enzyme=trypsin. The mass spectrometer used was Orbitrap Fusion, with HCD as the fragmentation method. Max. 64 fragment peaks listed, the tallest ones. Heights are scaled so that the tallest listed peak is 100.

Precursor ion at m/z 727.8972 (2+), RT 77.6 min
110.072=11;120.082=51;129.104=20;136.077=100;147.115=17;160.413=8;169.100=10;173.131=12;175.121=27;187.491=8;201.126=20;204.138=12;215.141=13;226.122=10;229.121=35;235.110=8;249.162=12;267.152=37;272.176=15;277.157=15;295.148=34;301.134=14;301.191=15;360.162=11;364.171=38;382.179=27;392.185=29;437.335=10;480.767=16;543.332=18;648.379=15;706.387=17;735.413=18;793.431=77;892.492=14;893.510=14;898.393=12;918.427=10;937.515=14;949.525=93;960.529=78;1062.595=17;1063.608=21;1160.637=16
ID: FFSLPQSPQLYK
Confidence: almost certain, 99%
Elemental formula: C71H103N15O18; Monoisotopic mass: 1453.7606 Da; Error: +13.3 ppm; Intensity explained: 51%; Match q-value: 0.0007
Matched peaks: y1 = 147.115; y5 = 648.379; y6 = 735.413; y8 = 960.529; y8²⁺ = 480.767; y10 = 1160.637; b2 = 295.148; b3 = 382.179; y1-H2O = 129.104; b3-H2O = 364.171; a2 = 267.152; int(SL-CO) = 173.131; int(SL) = 201.126; int(PQ) = 226.122; int(FS) = 235.110; int(LY-CO) = 249.162; int(LY) = 277.157; Imm-F = 120.082; Imm-Y = 136.077
Likely co-fragmented peptide: LDYLGVSYGLTPR, 2+, precursor 727.40. Ions: y1 = 175.121; b2 = 229.121; y2 = 272.176; b3 = 392.185; y5 = 543.332; y7 = 793.431; y9 = 949.525